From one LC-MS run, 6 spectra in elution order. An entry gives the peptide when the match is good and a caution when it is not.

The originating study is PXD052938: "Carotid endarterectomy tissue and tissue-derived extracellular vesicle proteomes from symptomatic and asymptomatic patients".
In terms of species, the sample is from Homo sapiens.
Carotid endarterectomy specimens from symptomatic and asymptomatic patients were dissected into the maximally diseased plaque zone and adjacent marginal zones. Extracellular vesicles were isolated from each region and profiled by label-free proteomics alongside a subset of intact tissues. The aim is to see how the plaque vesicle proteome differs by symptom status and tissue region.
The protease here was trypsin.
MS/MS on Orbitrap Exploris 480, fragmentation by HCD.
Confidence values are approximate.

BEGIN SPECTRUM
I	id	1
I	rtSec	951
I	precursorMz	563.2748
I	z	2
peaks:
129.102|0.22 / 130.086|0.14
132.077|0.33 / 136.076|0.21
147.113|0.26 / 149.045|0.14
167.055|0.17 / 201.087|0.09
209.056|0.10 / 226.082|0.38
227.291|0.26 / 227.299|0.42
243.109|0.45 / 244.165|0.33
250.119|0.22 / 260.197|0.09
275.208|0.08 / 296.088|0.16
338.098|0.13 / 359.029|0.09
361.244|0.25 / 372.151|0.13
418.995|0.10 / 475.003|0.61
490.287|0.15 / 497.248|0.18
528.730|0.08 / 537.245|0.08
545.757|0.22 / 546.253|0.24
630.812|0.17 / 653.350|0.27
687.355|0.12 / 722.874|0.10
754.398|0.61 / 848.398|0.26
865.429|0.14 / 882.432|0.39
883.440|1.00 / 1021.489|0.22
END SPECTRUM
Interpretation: NQETYETLK
Estimated confidence: near certain, 99%
Calculated monoisotopic mass: 1124.5350 Da | Precursor mass error: +0.1 ppm | Protein: High affinity immunoglobulin epsilon receptor subunit gamma (FCER1G, P30273) | Taxon: Homo sapiens
Marked peaks: {"147.11": "y1+", "260.20": "y2+", "361.24": "y3+", "490.29": "y4+", "653.35": "y5+", "754.40": "y6+", "883.44": "y7+", "243.11": "b2+", "372.15": "b3+", "129.10": "y1-H2O+", "130.09": "y1-NH3+", "865.43": "y7-H2O+", "497.25": "y8-H2O++", "226.08": "b2-NH3+", "136.08": "Imm-Y"}

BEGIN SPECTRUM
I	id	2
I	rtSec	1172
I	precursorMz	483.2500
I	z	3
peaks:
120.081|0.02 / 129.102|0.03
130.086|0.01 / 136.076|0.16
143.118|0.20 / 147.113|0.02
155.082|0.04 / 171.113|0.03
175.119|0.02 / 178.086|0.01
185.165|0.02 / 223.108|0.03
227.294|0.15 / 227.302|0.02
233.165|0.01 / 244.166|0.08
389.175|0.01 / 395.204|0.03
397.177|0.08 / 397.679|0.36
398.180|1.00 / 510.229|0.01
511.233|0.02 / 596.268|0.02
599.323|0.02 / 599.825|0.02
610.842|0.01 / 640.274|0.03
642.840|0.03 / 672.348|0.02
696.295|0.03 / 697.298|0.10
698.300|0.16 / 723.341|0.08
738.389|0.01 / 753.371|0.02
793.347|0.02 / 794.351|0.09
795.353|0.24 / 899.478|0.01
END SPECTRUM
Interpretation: YSALNVQHQM(+15.99)LK
Estimated confidence: very likely, 90%
Calculated monoisotopic mass: 1446.7289 Da | Precursor mass error: -0.5 ppm | Protein: Golgi integral membrane protein 4 (GOLIM4, O00461) | Taxon: Homo sapiens
Marked peaks: {"147.11": "y1+", "672.35": "y5+", "899.48": "y7+", "599.32": "y10++", "642.84": "y11++", "129.10": "y1-H2O+", "130.09": "y1-NH3+", "610.84": "y11-CH4SO++", "223.11": "a2+", "136.08": "Imm-Y", "599.83": "y10++ iso1"}
Further peaks fit a co-eluting peptide: GIPGEDGYR (2+), giving b2+ 171.11, y1+ 175.12, y3+ 395.20, y4+ 510.23, y6+ 696.30, y7+ 793.35

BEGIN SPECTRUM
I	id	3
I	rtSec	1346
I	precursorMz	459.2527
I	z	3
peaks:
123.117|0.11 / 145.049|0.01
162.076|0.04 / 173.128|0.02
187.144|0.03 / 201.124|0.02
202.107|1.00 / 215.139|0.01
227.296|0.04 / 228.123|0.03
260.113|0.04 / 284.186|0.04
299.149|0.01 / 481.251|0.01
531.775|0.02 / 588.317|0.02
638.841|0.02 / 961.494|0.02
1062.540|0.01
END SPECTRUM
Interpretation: VTLTSEEEARLK
Estimated confidence: very likely, 90%
Calculated monoisotopic mass: 1374.7355 Da | Precursor mass error: +0.6 ppm | Protein: L-lactate dehydrogenase A chain (LDHA, P00338) | Taxon: Homo sapiens
Marked peaks: {"961.49": "y8+", "481.25": "y8++", "1062.54": "y9+", "531.78": "y9++", "588.32": "y10++", "638.84": "y11++", "201.12": "b2+", "173.13": "a2+"}

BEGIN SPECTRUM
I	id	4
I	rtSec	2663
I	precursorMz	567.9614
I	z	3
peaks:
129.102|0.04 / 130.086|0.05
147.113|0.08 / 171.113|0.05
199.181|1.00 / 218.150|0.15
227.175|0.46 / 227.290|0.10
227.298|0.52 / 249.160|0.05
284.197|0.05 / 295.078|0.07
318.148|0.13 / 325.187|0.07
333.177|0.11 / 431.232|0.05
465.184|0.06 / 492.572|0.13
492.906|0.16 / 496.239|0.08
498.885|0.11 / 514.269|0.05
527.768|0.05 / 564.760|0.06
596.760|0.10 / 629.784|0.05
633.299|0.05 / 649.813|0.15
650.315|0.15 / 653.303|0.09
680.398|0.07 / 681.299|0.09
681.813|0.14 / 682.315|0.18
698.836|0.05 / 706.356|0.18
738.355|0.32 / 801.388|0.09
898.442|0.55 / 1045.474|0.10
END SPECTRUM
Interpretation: LILGLM(+15.99)M(+15.99)PPAHYDAK
Estimated confidence: near certain, 99%
Calculated monoisotopic mass: 1700.8630 Da | Precursor mass error: -0.4 ppm | Protein: Annexin A6 (ANXA6, P08133) | Taxon: Homo sapiens
Marked peaks: {"147.11": "y1+", "218.15": "y2+", "333.18": "y3+", "496.24": "y4+", "633.30": "y5+", "801.39": "y7+", "898.44": "y8+", "1045.47": "y9+", "596.76": "y10++", "653.30": "y11++", "681.81": "y12++", "738.36": "y13++", "492.57": "y13+++", "227.18": "b2+", "129.10": "y1-H2O+", "130.09": "y1-NH3+", "564.76": "y10-CH4SO++", "649.81": "y12-CH4SO++", "706.36": "y13-CH4SO++", "199.18": "a2+", "171.11": "int(LG)", "284.20": "int(ILG)", "295.08": "int(M(+15.99)M(+15.99))", "318.15": "int(GLM(+15.99))", "431.23": "int(LGLM(+15.99))", "465.18": "int(GLM(+15.99)M(+15.99))", "681.30": "int(PPAHYD)", "492.91": "y13+++ iso1", "650.32": "y12-CH4SO++ iso1", "682.32": "y12++ iso1"}

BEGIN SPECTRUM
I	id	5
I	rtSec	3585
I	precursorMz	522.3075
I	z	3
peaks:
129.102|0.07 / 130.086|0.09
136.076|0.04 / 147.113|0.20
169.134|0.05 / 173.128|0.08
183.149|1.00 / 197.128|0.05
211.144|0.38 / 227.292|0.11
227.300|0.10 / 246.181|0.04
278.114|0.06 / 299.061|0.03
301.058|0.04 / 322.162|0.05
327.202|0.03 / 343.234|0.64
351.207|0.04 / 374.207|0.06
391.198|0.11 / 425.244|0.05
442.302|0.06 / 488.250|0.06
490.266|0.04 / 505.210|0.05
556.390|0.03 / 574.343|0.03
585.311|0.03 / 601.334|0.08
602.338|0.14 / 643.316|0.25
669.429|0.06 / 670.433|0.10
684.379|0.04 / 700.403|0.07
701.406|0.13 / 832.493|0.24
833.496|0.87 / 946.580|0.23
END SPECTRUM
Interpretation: SIVVSPILIPENQR
Estimated confidence: toss-up, 60%
Marked peaks: {"643.32": "y5+", "322.16": "y5++", "173.13": "a2+"}

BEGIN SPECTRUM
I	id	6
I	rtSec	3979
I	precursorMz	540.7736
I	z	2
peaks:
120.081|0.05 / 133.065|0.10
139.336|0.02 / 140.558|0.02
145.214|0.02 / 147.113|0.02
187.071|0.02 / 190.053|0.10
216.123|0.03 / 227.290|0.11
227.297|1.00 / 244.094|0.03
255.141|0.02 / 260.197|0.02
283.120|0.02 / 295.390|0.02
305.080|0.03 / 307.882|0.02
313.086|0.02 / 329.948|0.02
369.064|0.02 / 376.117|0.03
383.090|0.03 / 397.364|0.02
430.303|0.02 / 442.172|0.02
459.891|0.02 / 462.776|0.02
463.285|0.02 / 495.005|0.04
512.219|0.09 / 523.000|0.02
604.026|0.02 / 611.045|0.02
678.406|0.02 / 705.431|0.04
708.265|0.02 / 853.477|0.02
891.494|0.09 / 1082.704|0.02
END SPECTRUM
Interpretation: (+42.01)-M(+15.99)DAFQGILK
Estimated confidence: near certain, 99%
Calculated monoisotopic mass: 1079.5321 Da | Precursor mass error: +0.5 ppm | Protein: Calcium homeostasis modulator protein 5 (CALHM5, Q8N5C1) | Taxon: Homo sapiens
Marked peaks: {"147.11": "y1+", "260.20": "y2+", "430.30": "y4+", "705.43": "y6+", "891.49": "y8+", "190.05": "b1+", "305.08": "b2+", "376.12": "b3+", "708.27": "b6+", "120.08": "Imm-F"}